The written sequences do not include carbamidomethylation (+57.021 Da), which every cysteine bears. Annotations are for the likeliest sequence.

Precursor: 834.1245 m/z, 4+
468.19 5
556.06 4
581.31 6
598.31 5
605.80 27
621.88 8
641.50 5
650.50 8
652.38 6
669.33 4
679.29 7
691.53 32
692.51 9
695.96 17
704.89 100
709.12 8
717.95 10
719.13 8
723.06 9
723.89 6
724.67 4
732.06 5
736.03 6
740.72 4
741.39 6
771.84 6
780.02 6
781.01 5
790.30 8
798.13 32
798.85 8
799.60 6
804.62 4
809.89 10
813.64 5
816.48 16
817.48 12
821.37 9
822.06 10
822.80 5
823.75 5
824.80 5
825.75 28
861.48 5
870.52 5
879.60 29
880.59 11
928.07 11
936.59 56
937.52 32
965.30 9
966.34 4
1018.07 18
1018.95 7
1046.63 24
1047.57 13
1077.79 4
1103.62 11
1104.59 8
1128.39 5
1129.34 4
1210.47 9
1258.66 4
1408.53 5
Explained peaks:
691.53  y11++
798.13  y13++ +NV
879.60  y14++ +Y
936.59  y15++ +N
1018.07  y16++ +Y
1046.63  y17++ +G
1103.62  y18++ +N
965.30  b8
1128.39  b9 +Y
621.88  b10++ +N
650.50  b11++ +G
1210.47  b20-H2O++
966.34  b8 isotope
Peptide call: YSQKDDLDYNGYNYNVPLQM(ox)YDNNSKR (0.90)
Molecular formula: C144H209N39O51S | Calculated monoisotopic mass: 3332.4680 Da | Precursor mass error: +0.3 ppm | Intensity explained: 32% | Backbone bonds with an ion: 8 of 26 | Order not fixed by the main ion series: Y1-D8, N15-V16, P17-R27

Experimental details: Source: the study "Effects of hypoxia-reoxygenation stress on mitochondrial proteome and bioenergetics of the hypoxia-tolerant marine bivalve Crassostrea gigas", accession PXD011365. The sample analysed here came from Magallana gigas. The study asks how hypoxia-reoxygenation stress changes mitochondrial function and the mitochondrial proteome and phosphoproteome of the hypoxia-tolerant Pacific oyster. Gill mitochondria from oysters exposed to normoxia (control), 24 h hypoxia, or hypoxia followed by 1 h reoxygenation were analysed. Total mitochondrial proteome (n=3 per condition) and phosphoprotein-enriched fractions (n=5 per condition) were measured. Experimental condition: material: gill mitochondria; extract: phosphoprotein-enriched mitochondrial proteins. Protein cleavage by trypsin. Fragment m/z values are accurate only to about 0.5.